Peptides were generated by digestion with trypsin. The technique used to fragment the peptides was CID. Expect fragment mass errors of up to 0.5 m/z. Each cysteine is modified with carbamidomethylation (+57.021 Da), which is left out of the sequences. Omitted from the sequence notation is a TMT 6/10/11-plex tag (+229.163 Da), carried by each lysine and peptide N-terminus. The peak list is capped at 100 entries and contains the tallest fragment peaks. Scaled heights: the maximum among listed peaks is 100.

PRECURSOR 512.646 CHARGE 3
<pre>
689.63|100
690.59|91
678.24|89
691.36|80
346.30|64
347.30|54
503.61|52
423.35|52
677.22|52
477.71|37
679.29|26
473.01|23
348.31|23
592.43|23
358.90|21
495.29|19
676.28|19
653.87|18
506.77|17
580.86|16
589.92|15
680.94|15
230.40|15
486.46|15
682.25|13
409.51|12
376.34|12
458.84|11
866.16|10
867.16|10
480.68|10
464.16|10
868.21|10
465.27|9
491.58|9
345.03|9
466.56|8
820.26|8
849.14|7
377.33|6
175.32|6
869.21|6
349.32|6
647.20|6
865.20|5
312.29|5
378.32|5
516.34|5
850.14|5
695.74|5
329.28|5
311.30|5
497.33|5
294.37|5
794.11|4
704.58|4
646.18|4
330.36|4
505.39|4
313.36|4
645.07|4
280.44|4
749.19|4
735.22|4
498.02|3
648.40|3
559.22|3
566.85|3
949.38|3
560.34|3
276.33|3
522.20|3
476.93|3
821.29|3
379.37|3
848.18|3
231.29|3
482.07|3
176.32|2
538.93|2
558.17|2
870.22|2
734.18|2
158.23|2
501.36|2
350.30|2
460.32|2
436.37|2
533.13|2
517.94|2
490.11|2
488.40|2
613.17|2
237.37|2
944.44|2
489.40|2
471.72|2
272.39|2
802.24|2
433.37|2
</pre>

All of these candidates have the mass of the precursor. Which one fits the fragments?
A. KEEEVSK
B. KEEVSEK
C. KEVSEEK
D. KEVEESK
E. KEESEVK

Answer B: KEEVSEK.

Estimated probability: 99%
Peak labels: {"346.30": "y4++", "423.35": "b3++", "473.01": "b4++", "592.43": "y3", "358.90": "b2++", "506.77": "parent-H2O+++", "580.86": "b6++", "376.34": "y1", "516.34": "b5++", "505.39": "y2", "949.38": "y6"}